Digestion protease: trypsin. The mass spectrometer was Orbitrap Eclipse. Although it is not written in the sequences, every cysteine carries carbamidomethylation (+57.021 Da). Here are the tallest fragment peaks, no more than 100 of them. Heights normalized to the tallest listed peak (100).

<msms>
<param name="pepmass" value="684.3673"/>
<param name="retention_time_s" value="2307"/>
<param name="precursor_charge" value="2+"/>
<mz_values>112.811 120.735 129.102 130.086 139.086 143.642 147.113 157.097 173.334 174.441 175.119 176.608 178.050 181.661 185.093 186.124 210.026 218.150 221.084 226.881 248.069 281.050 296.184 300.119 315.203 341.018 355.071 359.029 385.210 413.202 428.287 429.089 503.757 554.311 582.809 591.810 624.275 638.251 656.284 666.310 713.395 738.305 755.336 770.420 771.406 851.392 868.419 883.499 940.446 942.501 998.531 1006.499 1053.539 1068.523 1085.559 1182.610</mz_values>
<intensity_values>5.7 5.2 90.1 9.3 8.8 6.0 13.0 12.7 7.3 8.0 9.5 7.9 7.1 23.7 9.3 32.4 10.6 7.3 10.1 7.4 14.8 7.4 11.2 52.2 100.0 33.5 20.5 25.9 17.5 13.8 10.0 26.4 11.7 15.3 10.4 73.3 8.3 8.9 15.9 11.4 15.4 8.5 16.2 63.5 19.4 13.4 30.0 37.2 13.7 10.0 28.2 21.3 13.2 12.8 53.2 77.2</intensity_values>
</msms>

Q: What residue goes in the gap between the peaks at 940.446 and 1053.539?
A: Measured gap 113.093 versus residue mass 113.084: a match to leucine or isoleucine (L/I).

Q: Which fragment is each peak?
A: y1 +K 147.11, y2 +A 218.15, y3 +P 315.20, y4 +L 428.29, y7 +GNN 713.40, y8 +G 770.42, y9 +L 883.50, y10 +D 998.53, y11 +S 1085.56, y12 +P 1182.61, y12(2+) 591.81, b2 +GK 186.12, b10 940.45, b11 +L 1053.54, y1-18 129.10, y1-17 130.09, y12-18(2+) 582.81, int. PS-28 157.10, int. PS 185.09, int. PSD 300.12, int. PSDL 413.20

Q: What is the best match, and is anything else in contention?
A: GKPSDLGGNNLPAK
Confidence: confident, 99%

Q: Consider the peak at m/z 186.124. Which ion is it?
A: The identity of the m/z 186.124 peak is b2: the first 2 residues (GK), charge 1+.